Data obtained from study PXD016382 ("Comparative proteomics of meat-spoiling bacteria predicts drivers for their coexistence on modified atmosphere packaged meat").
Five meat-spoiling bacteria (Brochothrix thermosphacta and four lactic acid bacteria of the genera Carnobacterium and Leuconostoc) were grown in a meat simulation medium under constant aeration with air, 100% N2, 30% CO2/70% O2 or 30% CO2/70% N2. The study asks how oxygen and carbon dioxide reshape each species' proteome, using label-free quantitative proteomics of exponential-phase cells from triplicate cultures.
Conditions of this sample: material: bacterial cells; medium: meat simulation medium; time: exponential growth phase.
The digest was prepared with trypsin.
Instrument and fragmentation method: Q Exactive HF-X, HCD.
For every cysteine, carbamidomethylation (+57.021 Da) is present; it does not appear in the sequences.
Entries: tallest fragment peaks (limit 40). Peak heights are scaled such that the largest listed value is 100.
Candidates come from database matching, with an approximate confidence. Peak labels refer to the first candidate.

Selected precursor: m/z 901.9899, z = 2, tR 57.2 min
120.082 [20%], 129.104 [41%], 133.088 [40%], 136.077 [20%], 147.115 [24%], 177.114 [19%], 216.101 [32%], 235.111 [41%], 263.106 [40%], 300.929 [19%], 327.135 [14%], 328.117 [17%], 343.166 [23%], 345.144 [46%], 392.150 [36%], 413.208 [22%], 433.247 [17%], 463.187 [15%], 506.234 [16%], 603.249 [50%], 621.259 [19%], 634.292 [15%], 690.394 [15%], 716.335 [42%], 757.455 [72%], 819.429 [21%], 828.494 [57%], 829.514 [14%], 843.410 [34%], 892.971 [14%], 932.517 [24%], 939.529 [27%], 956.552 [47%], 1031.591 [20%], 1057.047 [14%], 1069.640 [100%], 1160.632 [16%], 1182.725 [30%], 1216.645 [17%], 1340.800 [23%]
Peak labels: 120.08 imm(F), 129.10 y(1)-H2O, 147.12 y(1), 235.11 a(2), 263.11 b(2), 392.15 b(3), 413.21 int PVTD, 463.19 b(4), 603.25 b(6)-H2O, 621.26 b(6), 716.34 b(7)-H2O, 757.46 y(7), 828.49 y(8), 939.53 y(9)-NH3, 956.55 y(9), 1069.64 y(10), 1182.73 y(11), 1340.80 y(13)
Best candidate: DFEAGTIIQAPVTDVVK [99%]
Precursor mass error: +10.6 ppm | Backbone bonds with an ion: 9 of 16 | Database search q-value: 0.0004 | Protein's organism: Carnobacterium maltaromaticum